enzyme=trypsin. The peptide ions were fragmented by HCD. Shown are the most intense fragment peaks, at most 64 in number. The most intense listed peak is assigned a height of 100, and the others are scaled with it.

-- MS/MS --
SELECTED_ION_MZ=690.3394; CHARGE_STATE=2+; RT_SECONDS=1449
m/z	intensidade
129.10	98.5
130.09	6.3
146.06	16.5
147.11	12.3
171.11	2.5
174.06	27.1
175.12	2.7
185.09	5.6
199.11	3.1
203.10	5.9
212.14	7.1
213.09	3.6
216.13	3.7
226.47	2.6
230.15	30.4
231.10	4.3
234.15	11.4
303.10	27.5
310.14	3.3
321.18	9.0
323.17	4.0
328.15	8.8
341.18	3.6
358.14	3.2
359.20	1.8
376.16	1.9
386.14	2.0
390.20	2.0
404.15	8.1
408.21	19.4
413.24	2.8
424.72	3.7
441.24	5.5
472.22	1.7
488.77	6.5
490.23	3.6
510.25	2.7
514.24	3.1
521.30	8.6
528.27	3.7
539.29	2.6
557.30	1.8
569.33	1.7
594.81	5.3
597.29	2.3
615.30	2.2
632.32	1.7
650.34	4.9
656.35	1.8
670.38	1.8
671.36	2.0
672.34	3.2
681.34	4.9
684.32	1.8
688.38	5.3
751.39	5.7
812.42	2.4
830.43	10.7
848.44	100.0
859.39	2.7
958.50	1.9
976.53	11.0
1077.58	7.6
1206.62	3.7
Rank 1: [Acetyl]-METKPTEISSSK (very strong)
PTMs: acetylation on the N-terminus | Monoisotopic mass: 1378.6650 Da | Mass error: -0.5 ppm | Share of listed intensity explained: 89% | Bond coverage: 11 of 11 | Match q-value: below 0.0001 | Precursor neutral mass: 1378.664 Da
Assignments:
147.11	y1
234.15	y2
321.18	y3
408.21	y4
521.30	y5
650.34	y6
751.39	y7
848.44	y8
424.72	y8^2
976.53	y9
488.77	y9^2
1077.58	y10
539.29	y10^2
1206.62	y11
174.06	b1
303.10	b2
404.15	b3
859.39	b7
129.10	y1-H2O
130.09	y1-NH3
216.13	y2-H2O
390.20	y4-H2O
632.32	y6-H2O
830.43	y8-H2O
594.81	y11-H2O^2
386.14	b3-H2O
514.24	b4-H2O
146.06	a1
376.16	a3
681.34	precursor-H2O^2
171.11	PT-CO internal
199.11	PT internal
203.10	ET-CO internal
212.14	TK-H2O internal
213.09	ET-H2O internal
230.15	TK internal
231.10	ET internal
310.14	PTE-H2O internal
328.15	PTE internal
341.18	ETK-H2O internal
359.20	ETK internal
528.27	PTEIS internal
615.30	PTEISS internal